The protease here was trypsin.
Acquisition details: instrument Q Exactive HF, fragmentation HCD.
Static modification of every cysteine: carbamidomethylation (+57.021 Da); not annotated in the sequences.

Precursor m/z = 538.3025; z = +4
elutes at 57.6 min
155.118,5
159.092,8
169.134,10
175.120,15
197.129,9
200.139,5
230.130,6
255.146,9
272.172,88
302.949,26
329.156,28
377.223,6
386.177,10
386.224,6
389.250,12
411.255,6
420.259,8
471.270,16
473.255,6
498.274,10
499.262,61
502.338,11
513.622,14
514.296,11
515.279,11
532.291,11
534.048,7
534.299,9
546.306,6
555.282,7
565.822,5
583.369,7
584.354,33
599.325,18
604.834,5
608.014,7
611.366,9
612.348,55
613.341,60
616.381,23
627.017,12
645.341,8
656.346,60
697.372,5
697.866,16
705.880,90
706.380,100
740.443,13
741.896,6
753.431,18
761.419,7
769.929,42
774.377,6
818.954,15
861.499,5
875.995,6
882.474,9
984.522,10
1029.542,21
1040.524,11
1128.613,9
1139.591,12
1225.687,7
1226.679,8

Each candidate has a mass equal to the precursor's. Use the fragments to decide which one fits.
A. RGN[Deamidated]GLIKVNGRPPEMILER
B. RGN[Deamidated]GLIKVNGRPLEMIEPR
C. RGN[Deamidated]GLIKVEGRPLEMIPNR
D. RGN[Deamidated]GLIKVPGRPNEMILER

Result: B, RGN[Deamidated]GLIKVNGRPLEMIEPR.

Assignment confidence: secure, 98%
Annotated peaks: 706.38 y12^2 M+1, 705.88 y12^2, 272.17 y2, 499.26 b5, 656.35 y11^2, 612.35 b6, 769.93 y13^2, 584.35 a6, 329.16 b3, 599.33 y10^2, 753.43 b14^2, 471.27 a5, 818.95 b15^2, 175.12 y1, 513.62 y13^3, 740.44 b7, 627.02 b17^3, 514.30 y4, 386.18 b4, 984.52 y8, 534.30 precursor-NH3^4 M+1, 255.15 y2-NH3, 420.26 b8^2, 645.34 y5, 534.05 precursor-NH3^4, 761.42 y13-NH3^2, 608.01 y16^3, 411.26 b8-H2O^2, 546.31 b15^3, 774.38 y6, 697.37 y12-NH3^2